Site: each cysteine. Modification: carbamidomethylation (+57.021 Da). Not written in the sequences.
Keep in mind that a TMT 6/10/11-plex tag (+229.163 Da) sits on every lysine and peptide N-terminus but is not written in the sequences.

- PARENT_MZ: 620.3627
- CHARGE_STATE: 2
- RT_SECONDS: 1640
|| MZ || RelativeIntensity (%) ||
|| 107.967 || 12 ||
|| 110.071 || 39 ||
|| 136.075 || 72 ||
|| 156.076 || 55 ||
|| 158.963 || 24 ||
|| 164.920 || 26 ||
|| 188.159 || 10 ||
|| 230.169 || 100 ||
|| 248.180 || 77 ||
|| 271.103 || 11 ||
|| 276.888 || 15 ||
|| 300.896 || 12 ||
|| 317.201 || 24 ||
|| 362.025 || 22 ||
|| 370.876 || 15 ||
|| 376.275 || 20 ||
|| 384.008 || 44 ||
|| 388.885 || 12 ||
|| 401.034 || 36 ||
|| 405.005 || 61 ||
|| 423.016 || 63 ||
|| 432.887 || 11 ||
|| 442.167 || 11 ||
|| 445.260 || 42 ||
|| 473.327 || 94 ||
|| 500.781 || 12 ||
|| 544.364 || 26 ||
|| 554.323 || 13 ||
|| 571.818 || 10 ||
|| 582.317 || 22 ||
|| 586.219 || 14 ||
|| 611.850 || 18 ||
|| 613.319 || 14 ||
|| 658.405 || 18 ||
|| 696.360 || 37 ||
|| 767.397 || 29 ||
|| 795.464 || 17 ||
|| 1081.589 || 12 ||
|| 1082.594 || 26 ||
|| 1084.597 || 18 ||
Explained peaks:
ion	m/z
y1	376.275
y2	473.327
y3	544.364
y4	658.405
y5	795.464
b1	317.201
b2	445.260
b3	582.317
b4	696.360
b5	767.397
a3	554.323
precursor-NH3(2+)	611.850
imm H	110.071
tag ion	230.169
Leading candidate: SQHNAPK
Posterior probability: 99%
Modifications: only the fixed ones
Molecular formula: C48[13C]8H92N14[15N]2O15
Theoretical neutral mass: 1238.7137 Da
Precursor mass error: -2.3 ppm
Matched intensity: 42%
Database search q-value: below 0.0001
Protein match: 7-dehydrocholesterol reductase (Dhcr7, O88455)
Residues: 5-11
Precursor neutral mass: 1238.711 Da

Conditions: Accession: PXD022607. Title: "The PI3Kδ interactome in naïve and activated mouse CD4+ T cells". Source species: Mus musculus. Sample details: material: CD4+ T cell blasts; extract: streptavidin affinity purification; mixed: p110δ-AviTag vs control pull-down, unstimulated vs TCR-stimulated. Digestion was done with trypsin. MS2 spectra: HCD, acquired on Q Exactive Plus.